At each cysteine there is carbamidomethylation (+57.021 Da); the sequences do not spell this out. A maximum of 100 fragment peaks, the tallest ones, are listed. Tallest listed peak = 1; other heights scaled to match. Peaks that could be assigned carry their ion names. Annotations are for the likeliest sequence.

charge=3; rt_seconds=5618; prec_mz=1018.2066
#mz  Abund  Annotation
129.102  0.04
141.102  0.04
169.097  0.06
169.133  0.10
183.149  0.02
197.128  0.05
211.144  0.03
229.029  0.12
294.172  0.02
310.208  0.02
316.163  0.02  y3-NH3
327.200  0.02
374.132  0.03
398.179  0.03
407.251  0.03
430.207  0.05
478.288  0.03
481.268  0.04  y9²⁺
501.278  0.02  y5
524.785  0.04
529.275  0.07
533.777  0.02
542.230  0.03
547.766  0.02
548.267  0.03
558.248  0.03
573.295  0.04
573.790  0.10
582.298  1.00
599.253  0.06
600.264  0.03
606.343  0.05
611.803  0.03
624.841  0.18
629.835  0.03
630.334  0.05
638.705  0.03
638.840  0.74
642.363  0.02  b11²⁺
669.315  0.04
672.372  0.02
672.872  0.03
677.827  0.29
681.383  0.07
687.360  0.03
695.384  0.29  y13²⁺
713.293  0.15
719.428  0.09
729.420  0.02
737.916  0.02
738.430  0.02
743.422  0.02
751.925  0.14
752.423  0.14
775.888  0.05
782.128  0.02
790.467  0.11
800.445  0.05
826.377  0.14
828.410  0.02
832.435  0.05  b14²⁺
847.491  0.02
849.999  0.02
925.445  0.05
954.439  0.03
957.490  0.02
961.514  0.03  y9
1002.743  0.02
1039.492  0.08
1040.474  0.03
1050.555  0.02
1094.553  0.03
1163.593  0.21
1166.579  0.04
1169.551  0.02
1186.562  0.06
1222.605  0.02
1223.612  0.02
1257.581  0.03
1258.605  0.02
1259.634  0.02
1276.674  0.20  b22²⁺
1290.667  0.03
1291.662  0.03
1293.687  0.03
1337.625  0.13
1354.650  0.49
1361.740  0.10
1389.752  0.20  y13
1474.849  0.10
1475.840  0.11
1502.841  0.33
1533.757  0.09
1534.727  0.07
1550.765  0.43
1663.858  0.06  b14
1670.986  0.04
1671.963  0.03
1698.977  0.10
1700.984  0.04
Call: KFRQQPNAGKKQDHTIVDTVLM[+15.9949]APRSA
ID confidence: low
Observed mass: 3051.598 Da

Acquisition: In terms of species, the sample is from Homo sapiens. Recorded for this sample: material: frontal cortex; clinical group: Alzheimer's disease. The digest was prepared with Lys-N. The measurements used Orbitrap Eclipse as the mass spectrometer and HCD for fragmentation.